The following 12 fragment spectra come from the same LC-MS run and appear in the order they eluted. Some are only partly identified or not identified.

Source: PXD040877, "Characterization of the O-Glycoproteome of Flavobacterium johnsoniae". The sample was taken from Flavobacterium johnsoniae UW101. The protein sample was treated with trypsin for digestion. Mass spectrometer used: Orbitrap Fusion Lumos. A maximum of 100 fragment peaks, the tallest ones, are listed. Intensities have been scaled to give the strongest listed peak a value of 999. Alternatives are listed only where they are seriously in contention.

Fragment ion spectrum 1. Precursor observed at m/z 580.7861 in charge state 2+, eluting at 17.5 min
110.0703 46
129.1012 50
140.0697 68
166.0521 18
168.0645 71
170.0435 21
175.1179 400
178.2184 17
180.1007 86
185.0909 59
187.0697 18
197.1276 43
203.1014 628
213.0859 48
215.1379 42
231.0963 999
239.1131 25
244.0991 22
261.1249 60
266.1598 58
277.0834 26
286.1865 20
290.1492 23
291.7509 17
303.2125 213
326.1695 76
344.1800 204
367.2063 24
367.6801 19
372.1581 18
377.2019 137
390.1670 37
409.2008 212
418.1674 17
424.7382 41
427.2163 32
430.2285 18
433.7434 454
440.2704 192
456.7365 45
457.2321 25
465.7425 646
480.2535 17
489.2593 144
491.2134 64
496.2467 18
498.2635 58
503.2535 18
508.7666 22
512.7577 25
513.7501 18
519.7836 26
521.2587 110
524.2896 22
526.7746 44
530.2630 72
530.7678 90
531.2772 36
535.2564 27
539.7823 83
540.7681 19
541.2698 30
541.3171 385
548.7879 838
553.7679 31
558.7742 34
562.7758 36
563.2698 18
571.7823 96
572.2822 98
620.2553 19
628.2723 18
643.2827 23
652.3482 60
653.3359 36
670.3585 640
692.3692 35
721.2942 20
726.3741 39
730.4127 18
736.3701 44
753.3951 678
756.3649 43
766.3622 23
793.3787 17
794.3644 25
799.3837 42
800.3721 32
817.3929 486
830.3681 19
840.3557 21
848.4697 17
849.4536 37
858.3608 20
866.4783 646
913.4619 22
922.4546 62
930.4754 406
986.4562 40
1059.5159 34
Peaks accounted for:
110.0703	imm(H)
175.1179	y1
203.1014	a2
213.0859	b2-H2O
231.0963	b2
239.1131	internal TH
261.1249	internal LM[+15.9949]
266.1598	internal HK
277.0834	internal M[+15.9949]E
286.1865	y2-NH3
303.2125	y2
326.1695	b3-H2O
344.1800	b3
367.2063	internal THK
372.1581	internal ELM[+15.9949]-H2O
377.2019	y6-CH4SO++
390.1670	internal ELM[+15.9949]
409.2008	y6++
427.2163	b4-CH4SO
433.7434	y7-CH4SO++
440.2704	y3
456.7365	y7-H2O++
457.2321	y7-NH3++
465.7425	y7++
491.2134	b4
496.2467	internal ETHK
498.2635	y8-CH4SO++
521.2587	y8-H2O++
524.2896	y4-NH3
530.2630	y8++
530.7678	y8++ M+1
541.3171	y4
548.7879	prec-CH4SO++
571.7823	prec-H2O++
572.2822	prec-H2O++ M+1
620.2553	b5
652.3482	y5-H2O
653.3359	y5-NH3
670.3585	y5
753.3951	y6-CH4SO
794.3644	b7-CH4SO
799.3837	y6-H2O
800.3721	y6-NH3
817.3929	y6
830.3681	a7
840.3557	b7-H2O
858.3608	b7
866.4783	y7-CH4SO
922.4546	b8-CH4SO
930.4754	y7
986.4562	b8
1059.5159	y8
Proposed sequence: TELM[+15.9949]ETHKR
Posterior probability: 0.99
Alternatives: none in contention

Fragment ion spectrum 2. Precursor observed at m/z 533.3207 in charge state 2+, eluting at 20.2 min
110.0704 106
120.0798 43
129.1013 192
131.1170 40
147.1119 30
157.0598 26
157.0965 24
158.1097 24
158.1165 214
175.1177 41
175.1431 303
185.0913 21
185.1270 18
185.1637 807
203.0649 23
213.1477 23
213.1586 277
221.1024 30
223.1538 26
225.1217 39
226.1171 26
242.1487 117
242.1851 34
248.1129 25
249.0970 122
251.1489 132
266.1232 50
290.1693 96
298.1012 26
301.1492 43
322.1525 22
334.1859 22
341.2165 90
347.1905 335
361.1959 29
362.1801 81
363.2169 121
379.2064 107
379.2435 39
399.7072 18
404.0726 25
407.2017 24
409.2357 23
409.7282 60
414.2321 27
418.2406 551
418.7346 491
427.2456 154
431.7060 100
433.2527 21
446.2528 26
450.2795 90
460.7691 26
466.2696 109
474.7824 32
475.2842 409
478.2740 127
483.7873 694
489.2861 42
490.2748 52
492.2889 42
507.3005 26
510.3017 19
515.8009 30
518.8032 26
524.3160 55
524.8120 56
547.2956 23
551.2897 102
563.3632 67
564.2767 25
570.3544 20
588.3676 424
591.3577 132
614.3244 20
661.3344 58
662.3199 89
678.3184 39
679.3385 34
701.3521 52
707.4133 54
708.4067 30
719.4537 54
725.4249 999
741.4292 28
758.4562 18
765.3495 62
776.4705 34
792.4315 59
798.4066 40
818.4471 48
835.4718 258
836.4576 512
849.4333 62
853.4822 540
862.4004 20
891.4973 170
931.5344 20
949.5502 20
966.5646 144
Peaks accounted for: no ion series assigned
Proposed sequence: none found

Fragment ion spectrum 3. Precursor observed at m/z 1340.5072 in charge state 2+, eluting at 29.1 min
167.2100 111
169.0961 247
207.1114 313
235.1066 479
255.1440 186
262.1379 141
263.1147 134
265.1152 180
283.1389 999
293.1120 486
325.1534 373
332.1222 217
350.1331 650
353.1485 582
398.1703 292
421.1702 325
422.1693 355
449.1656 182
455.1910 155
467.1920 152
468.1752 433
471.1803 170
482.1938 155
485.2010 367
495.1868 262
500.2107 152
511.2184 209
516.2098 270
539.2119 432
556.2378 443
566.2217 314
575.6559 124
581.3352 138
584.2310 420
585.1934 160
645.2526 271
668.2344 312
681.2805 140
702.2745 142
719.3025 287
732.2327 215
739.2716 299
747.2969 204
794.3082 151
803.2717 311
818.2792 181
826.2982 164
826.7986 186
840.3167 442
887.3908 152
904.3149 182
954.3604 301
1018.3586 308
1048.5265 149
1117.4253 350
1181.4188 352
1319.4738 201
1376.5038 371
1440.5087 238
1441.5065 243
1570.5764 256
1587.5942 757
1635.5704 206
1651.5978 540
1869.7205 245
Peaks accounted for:
207.1114	a2
235.1066	b2
262.1379	y2
283.1389	internal PAN
332.1222	internal YEG-H2O
350.1331	internal YEG
398.1703	b3
421.1702	internal AYEG
422.1693	y3
471.1803	internal PNGSD
556.2378	a5
566.2217	b5-H2O
584.2310	b5
585.1934	y4
668.2344	y5-CH4SO
719.3025	a6
732.2327	y5
739.2716	y6-CH4SO
747.2969	b6
803.2717	y6
826.2982	y14++
826.7986	y14++ M+1
840.3167	y7-CH4SO
904.3149	y7
954.3604	y8-CH4SO
1018.3586	y8
1117.4253	y9-CH4SO
1181.4188	y9
1319.4738	y11-CH4SO
1376.5038	y12-CH4SO
1440.5087	y12
1441.5065	y12 M+1
1587.5942	y14-CH4SO
1651.5978	y14
1869.7205	y17-CH4SO
Proposed sequence: YAYEGYPANPNGSDYNTAM[+15.9949]M[+31.9898]C[+57.0215]DK
Posterior probability: 0.90
Alternatives: none in contention

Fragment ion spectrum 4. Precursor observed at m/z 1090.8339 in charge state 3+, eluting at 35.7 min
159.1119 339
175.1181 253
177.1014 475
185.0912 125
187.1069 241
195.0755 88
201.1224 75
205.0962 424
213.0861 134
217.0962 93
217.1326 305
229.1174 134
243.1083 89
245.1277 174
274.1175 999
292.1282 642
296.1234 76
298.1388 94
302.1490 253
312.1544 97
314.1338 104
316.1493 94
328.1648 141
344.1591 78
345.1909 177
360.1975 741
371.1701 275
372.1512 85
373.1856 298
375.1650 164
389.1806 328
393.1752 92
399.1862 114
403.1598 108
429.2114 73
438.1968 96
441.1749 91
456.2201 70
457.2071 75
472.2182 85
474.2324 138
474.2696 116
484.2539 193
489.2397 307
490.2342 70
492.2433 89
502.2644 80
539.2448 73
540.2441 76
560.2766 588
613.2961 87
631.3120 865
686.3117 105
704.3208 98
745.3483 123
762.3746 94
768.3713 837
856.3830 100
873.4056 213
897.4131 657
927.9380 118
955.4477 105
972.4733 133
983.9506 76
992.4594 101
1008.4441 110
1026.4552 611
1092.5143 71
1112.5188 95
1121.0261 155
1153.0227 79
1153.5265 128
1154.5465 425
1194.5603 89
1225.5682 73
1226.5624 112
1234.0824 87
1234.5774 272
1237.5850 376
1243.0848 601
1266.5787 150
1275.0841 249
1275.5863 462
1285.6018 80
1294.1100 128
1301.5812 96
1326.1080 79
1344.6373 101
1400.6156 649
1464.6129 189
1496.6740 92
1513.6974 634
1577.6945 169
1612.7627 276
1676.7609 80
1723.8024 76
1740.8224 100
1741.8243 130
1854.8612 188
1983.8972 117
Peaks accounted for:
159.1119	internal SV-CO
175.1181	y1
177.1014	a2
187.1069	internal SV
201.1224	internal SI
205.0962	b2
217.1326	internal PF-CO
229.1174	internal VE
243.1083	internal NQ
245.1277	internal PF
274.1175	b3-H2O
292.1282	b3
298.1388	internal SVE-H2O
302.1490	internal PFG
316.1493	internal SVE
360.1975	y3
372.1512	internal ENQ
373.1856	b4-H2O
389.1806	internal PFGS
489.2397	y4
502.2644	internal PFGSI
560.2766	y5
613.2961	y6-H2O
631.3120	y6
704.3208	b7-H2O
768.3713	y7
897.4131	y8
1008.4441	y9-H2O
1026.4552	y9
1121.0261	y20-CH4SO++
1153.0227	y20++
1153.5265	y20++ M+1
1154.5465	y10
1194.5603	y21-CH4SO++
1226.5624	y21++
1237.5850	y11-CH4SO
1243.0848	y22-CH4SO++
1266.5787	y22-NH3++
1275.0841	y22++
1275.5863	y22++ M+1
1301.5812	y11
1400.6156	y12-CH4SO
1464.6129	y12
1513.6974	y13-CH4SO
1577.6945	y13
1612.7627	y14-CH4SO
1676.7609	y14
1740.8224	y15-CH4SO
1741.8243	y15-CH4SO M+1
1854.8612	y16-CH4SO
1983.8972	y17-CH4SO
Proposed sequence: GFSVETTPFGSIENQVIM[+31.9898]M[+15.9949]KEEHAAEGQR
Posterior probability: 0.85
Alternatives: none in contention

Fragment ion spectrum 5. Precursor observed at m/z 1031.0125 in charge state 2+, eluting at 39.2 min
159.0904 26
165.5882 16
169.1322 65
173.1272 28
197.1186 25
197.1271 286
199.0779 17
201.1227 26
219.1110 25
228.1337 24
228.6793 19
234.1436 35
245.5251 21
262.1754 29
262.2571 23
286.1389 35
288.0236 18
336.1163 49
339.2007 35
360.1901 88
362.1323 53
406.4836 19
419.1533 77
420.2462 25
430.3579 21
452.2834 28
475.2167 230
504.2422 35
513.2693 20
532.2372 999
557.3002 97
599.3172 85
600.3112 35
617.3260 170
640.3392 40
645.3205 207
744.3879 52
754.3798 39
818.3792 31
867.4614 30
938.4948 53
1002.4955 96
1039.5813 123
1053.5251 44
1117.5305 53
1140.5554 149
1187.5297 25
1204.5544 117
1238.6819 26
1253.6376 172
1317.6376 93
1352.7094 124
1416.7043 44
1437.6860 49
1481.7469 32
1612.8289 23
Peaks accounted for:
169.1322	a2
173.1272	internal IS-CO
197.1271	b2
201.1227	internal IS
228.1337	internal LN
234.1436	y2
286.1389	internal DGL
336.1163	internal GYD
360.1901	b3
420.2462	y4
475.2167	b4
504.2422	a5
532.2372	b5
557.3002	y5
617.3260	a6
640.3392	y6-CH4SO
645.3205	b6
744.3879	b7
754.3798	y7-CH4SO
818.3792	y7
867.4614	y8-CH4SO
938.4948	y9-CH4SO
1002.4955	y9
1053.5251	y10-CH4SO
1117.5305	y10
1140.5554	y11-CH4SO
1187.5297	y11-NH3
1204.5544	y11
1253.6376	y12-CH4SO
1317.6376	y12
1352.7094	y13-CH4SO
1416.7043	y13
Proposed sequence: [+26.0157]-LGYDGLVISDALNM[+15.9949]HSVSK
Posterior probability: 0.90
Alternatives: none in contention

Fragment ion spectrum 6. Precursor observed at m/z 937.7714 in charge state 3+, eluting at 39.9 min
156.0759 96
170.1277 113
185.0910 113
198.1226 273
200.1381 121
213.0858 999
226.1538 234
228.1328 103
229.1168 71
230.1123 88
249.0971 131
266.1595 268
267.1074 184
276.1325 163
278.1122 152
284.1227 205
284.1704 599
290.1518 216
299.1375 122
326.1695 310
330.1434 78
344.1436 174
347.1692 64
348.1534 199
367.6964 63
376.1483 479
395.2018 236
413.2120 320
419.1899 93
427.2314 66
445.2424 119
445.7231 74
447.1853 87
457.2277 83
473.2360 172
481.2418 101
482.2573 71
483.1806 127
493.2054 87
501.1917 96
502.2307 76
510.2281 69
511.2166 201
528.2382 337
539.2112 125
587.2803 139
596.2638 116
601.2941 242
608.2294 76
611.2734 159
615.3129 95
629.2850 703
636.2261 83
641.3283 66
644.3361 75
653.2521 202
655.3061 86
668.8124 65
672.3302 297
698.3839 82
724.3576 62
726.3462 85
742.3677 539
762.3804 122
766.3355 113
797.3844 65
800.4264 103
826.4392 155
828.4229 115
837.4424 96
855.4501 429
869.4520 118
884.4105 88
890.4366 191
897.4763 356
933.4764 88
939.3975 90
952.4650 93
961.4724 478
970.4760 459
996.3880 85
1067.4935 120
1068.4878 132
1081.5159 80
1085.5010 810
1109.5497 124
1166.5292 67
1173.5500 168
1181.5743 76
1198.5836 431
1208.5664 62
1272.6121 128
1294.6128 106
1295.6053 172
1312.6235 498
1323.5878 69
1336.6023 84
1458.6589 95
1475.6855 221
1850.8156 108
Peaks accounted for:
185.0910	internal PD-CO
200.1381	internal NL-CO
213.0858	internal PD
226.1538	internal KP
228.1328	internal NL
229.1168	internal LD
249.0971	internal EH-H2O
266.1595	y2-H2O
267.1074	internal EH
276.1325	b2
278.1122	internal YN
284.1227	internal APD
284.1704	y2
344.1436	internal LDD
347.1692	internal FQA
376.1483	internal PDY
395.2018	y3-H2O
413.2120	y3
445.7231	b7++
447.1853	internal APDY
457.2277	internal LDDL
481.2418	b8++
483.1806	internal TDEH
502.2307	b4
510.2281	y4-H2O
511.2166	y4-NH3
528.2382	y4
539.2112	internal PDYY
587.2803	b10++
611.2734	y5-H2O
615.3129	b5
629.2850	y5
653.2521	internal PDYYN
668.8124	b11++
698.3839	b6-CH4SO
724.3576	y6-H2O
742.3677	y6
762.3804	b6
766.3355	internal PDYYNL
826.4392	b7-CH4SO
837.4424	y7-H2O
855.4501	y7
890.4366	b7
897.4763	b8-CH4SO
933.4764	a8
952.4650	y8-H2O
961.4724	b8
970.4760	y8
1067.4935	y9-H2O
1068.4878	y9-NH3
1085.5010	y9
1109.5497	b10-CH4SO
1173.5500	b10
1198.5836	y10
1272.6121	b11-CH4SO
1294.6128	y11-H2O
1295.6053	y11-NH3
1312.6235	y11
1336.6023	b11
1458.6589	y12-NH3
1475.6855	y12
1850.8156	y15
Proposed sequence: M[+15.9949]KPD[+14.0157]LFQAPDYYNLDDLLTDEHK
Posterior probability: 0.50
Alternatives: M[+15.9949]K[+14.0157]PDLFQAPDYYNLDDLLTDEHK - 0.40

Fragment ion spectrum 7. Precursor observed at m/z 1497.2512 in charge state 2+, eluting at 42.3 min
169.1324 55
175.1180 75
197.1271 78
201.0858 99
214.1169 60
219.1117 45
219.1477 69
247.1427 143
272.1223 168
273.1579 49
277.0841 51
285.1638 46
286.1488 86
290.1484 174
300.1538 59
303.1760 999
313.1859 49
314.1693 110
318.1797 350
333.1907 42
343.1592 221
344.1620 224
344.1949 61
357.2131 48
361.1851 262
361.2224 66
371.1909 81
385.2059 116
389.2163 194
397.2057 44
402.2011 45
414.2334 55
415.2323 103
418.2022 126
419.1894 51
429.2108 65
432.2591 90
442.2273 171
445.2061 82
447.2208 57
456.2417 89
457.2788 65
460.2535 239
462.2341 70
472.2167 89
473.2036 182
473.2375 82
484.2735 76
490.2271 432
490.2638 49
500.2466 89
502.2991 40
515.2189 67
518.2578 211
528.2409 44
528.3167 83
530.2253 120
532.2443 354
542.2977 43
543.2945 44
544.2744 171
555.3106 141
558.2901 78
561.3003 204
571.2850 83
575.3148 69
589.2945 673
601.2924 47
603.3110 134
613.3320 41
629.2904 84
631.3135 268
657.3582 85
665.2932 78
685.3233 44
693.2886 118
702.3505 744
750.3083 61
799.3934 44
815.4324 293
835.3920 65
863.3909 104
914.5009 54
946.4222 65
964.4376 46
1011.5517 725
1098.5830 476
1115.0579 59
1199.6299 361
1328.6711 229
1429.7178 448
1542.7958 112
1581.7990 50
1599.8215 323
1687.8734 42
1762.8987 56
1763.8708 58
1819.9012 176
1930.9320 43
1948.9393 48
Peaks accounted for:
169.1324	internal PV-CO
175.1180	y1
197.1271	internal PV
201.0858	internal AE
214.1169	internal VN
219.1117	internal FA
219.1477	a2
247.1427	b2
272.1223	internal AAE
277.0841	internal M[+15.9949]E
285.1638	y2-H2O
286.1488	y2-NH3
290.1484	internal FAA
303.1760	y2
314.1693	internal AEI
318.1797	b3
343.1592	internal AAAE
344.1620	internal PVM[+15.9949]
361.1851	internal FAAA
361.2224	a4
385.2059	internal AAEI
389.2163	b4
418.2022	y3
432.2591	a5
460.2535	b5
473.2036	internal PVM[+15.9949]E
515.2189	y4-NH3
530.2253	internal PVM[+15.9949]EG
532.2443	y4
561.3003	a6
571.2850	b6-H2O
589.2945	b6
631.3135	y5
685.3233	y6-NH3
693.2886	internal PVM[+15.9949]EGY
702.3505	y6
815.4324	y7
914.5009	y8
1011.5517	y9
1098.5830	y10
1199.6299	y11
1328.6711	y12
1429.7178	y13
1542.7958	y14
1599.8215	y15
1762.8987	y16
1819.9012	y17
1930.9320	y18-H2O
1948.9393	y18
Proposed sequence: VFAAAEIPVM[+15.9949]EGYGLTETSPVIAVNDQR
Posterior probability: 0.85
Alternatives: none in contention

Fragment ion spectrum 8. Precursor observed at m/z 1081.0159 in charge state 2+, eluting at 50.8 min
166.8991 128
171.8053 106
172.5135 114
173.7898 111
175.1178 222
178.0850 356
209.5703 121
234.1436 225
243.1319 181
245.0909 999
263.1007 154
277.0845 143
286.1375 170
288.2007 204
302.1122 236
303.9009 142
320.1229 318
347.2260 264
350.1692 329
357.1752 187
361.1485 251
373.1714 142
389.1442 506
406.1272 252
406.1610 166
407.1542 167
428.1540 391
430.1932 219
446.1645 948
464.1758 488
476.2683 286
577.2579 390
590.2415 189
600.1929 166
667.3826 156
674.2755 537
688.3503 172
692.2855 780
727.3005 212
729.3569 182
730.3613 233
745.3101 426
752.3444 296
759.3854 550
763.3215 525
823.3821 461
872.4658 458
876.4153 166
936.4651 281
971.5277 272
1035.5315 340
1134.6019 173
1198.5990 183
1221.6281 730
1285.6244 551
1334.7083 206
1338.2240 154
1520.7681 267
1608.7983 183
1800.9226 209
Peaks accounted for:
178.0850	a1
234.1436	y2
243.1319	internal EI
245.0909	b2-H2O
263.1007	b2
277.0845	internal M[+15.9949]E
286.1375	internal GLD
302.1122	b3-H2O
320.1229	b3
347.2260	y3
350.1692	internal SYV
357.1752	internal GLDA
373.1714	internal SGLD
389.1442	b4-H2O
406.1272	internal M[+15.9949]EE
407.1542	b4
446.1645	b5-H2O
464.1758	b5
476.2683	y4
577.2579	b6
674.2755	b7-H2O
688.3503	y6-CH4SO
692.2855	b7
745.3101	b8-H2O
752.3444	y6
759.3854	y7-CH4SO
763.3215	b8
823.3821	y7
872.4658	y8-CH4SO
936.4651	y8
1035.5315	y9
1134.6019	y10-CH4SO
1198.5990	y10
1221.6281	y11-CH4SO
1285.6244	y11
1334.7083	y12-CH4SO
1520.7681	y14-CH4SO
Proposed sequence: [+42.0106]-YGGSGLDAISYVIAM[+15.9949]EEISK
Posterior probability: 0.90
Alternatives: none in contention

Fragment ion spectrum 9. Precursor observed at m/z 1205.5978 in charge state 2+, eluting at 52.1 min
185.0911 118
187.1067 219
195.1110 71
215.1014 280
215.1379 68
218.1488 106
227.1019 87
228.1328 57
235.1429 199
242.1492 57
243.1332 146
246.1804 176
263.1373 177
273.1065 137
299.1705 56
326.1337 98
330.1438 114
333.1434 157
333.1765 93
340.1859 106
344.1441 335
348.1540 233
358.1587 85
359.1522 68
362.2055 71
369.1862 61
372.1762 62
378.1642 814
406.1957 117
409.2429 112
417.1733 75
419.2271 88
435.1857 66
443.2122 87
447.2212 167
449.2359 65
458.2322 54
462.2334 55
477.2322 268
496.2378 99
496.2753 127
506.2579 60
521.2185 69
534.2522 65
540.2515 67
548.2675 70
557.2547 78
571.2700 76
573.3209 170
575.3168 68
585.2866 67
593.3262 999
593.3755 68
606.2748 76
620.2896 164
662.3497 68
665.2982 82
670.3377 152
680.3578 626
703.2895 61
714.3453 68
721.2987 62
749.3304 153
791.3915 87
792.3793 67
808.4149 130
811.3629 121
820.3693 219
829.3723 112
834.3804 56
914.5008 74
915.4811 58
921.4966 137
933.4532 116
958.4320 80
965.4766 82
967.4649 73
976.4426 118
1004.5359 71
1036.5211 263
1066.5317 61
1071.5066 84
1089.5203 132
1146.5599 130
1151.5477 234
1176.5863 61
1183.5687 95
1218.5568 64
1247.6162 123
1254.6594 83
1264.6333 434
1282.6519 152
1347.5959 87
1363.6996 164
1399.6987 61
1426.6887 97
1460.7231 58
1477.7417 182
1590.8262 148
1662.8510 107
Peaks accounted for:
185.0911	internal SP
187.1067	a2
215.1014	b2
215.1379	internal VE[+14.0157]-CO
228.1328	internal LN
235.1429	internal VY-CO
242.1492	internal LQ
243.1332	internal VE[+14.0157]
246.1804	y2
263.1373	internal VY
273.1065	internal E[+14.0157]E
299.1705	internal ALN
326.1337	internal E[+14.0157]EA-H2O
330.1438	internal PSY-H2O
344.1441	internal E[+14.0157]EA
348.1540	internal PSY
362.2055	internal VYV
372.1762	internal VE[+14.0157]E
378.1642	b3
406.1957	internal YVE[+14.0157]
409.2429	y3
435.1857	internal SPSY
443.2122	internal VE[+14.0157]EA
447.2212	internal PSYV
449.2359	a4
477.2322	b4
496.2753	y4
575.3168	y5-H2O
593.3262	y5
620.2896	b5
662.3497	y6-H2O
680.3578	y6
749.3304	b6
791.3915	y7-NH3
808.4149	y7
820.3693	b7
921.4966	y8
933.4532	b8
1036.5211	y9
1146.5599	b10
1151.5477	y10
1247.6162	y11-NH3
1264.6333	y11
1363.6996	y12
1460.7231	y13-NH3
1477.7417	y13
1590.8262	y14
Proposed sequence: DVYVE[+14.0157]EALNVLDDLQSPSYVK
Posterior probability: 0.55
Alternatives: DVYVEE[+14.0157]ALNVLDDLQSPSYVK - 0.35

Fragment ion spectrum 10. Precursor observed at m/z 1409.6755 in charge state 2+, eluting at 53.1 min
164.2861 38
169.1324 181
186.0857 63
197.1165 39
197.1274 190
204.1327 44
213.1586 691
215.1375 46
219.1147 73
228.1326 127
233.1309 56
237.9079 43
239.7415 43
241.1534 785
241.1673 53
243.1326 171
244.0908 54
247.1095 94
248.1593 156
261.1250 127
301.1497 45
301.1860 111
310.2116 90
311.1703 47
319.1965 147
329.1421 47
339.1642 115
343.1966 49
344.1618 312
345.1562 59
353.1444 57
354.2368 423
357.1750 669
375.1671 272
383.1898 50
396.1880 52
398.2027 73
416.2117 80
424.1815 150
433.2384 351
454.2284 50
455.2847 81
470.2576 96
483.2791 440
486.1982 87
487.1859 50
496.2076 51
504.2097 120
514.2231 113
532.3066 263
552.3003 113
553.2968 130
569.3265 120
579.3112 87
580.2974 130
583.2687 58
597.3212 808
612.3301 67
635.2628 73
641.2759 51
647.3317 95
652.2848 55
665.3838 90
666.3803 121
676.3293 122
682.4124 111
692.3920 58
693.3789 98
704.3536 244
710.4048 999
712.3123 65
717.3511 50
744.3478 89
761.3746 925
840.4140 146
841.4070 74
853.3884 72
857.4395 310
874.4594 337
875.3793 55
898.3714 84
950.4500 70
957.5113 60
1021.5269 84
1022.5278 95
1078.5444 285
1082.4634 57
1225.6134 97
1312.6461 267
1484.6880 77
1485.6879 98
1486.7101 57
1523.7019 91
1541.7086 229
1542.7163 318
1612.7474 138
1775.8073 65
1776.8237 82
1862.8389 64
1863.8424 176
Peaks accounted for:
186.0857	internal NA
213.1586	a2
215.1375	internal LE-CO
219.1147	internal M[+15.9949]V-CO
228.1326	internal NI
233.1309	internal IM[+15.9949]-CO
241.1534	b2
243.1326	internal LE
244.0908	internal EN
247.1095	internal M[+15.9949]V
248.1593	y2
261.1250	internal IM[+15.9949]
301.1860	y3-H2O
319.1965	y3
329.1421	internal DVN
339.1642	internal LEN-H2O
354.2368	b3
357.1750	internal LEN
375.1671	internal NIM[+15.9949]
416.2117	y4-NH3
433.2384	y4
455.2847	a4
470.2576	internal ILEN
483.2791	b4
504.2097	internal ENIM[+15.9949]
532.3066	y5
569.3265	a5
579.3112	b5-H2O
580.2974	b5-NH3
597.3212	b5
647.3317	y6
682.4124	a6
692.3920	b6-H2O
693.3789	b6-NH3
704.3536	y7
710.4048	b6
744.3478	y8-NH3
761.3746	y8
840.4140	b7-NH3
857.4395	b7
874.4594	y9
1021.5269	y10
1022.5278	y10 M+1
1078.5444	y11
1225.6134	y12
1312.6461	y13
1484.6880	y15
1485.6879	y15 M+1
1523.7019	y16-H2O
1541.7086	y16
1542.7163	y16 M+1
1612.7474	y17
1775.8073	y18
1776.8237	y18 M+1
1862.8389	y19
Proposed sequence: [+26.0157]-TILENIM[+15.9949]VSYAGGDSFGFLGGDVNATK
Posterior probability: 0.90
Alternatives: none in contention

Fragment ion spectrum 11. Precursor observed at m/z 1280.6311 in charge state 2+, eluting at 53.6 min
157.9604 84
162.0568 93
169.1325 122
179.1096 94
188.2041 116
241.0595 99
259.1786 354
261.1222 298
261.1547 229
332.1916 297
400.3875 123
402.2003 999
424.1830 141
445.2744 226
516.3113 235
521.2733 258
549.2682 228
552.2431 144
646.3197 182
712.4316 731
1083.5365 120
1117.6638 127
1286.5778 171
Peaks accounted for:
259.1786	a2
261.1222	internal PY
261.1547	y2
332.1916	y3
402.2003	b3
424.1830	internal PYY
445.2744	y4
516.3113	y5
521.2733	a4
549.2682	b4
552.2431	internal PYYQ
646.3197	b5
712.4316	y7
Proposed sequence: [+26.0157]-LFDFPYYQQETYNLPVALANK
Posterior probability: 0.40
Alternatives: none in contention

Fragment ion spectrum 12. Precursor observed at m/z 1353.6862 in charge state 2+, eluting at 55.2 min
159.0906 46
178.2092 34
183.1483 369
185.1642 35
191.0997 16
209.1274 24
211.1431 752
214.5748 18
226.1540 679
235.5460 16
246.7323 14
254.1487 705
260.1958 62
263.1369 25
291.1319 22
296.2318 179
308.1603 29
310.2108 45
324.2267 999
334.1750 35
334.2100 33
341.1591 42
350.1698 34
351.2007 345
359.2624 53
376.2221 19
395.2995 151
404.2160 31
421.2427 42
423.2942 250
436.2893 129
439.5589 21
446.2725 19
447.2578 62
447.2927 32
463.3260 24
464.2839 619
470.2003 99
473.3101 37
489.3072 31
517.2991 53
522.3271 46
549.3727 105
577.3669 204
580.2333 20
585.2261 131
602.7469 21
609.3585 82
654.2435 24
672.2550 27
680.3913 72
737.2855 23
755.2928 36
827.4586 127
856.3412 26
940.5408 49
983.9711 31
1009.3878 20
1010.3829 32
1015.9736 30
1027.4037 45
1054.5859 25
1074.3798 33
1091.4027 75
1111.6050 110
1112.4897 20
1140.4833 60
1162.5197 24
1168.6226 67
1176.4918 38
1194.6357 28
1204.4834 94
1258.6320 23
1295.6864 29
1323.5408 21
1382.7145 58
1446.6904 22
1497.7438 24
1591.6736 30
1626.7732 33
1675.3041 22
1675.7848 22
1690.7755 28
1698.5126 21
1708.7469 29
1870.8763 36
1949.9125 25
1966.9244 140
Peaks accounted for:
159.0906	imm(W)
183.1483	internal LP-CO
211.1431	internal LP
226.1540	a2
254.1487	b2
260.1958	y2
263.1369	internal YV
310.2108	internal IVP
324.2267	internal LPI
334.1750	b3-NH3
341.1591	internal PGW
350.1698	internal SYV
351.2007	b3
359.2624	y3
376.2221	internal YVI
423.2942	internal PIIV
436.2893	a4
446.2725	b4-H2O
447.2578	b4-NH3
464.2839	b4
470.2003	internal PGWE
522.3271	y4
549.3727	a5
577.3669	b5
585.2261	internal PGWED
609.3585	y5
672.2550	internal PGWEDS
680.3913	y6
827.4586	y7
940.5408	y8
983.9711	y18-CH4SO++
1015.9736	y18++
1054.5859	y9
1111.6050	y10
1194.6357	y11-CH4SO
1258.6320	y11
1295.6864	y12-CH4SO
1382.7145	y13-CH4SO
1497.7438	y14-CH4SO
1690.7755	y15
Proposed sequence: [+26.0157]-NLPIIVPGWEDSTM[+15.9949]GNIFASYVIK
Posterior probability: 0.85
Alternatives: none in contention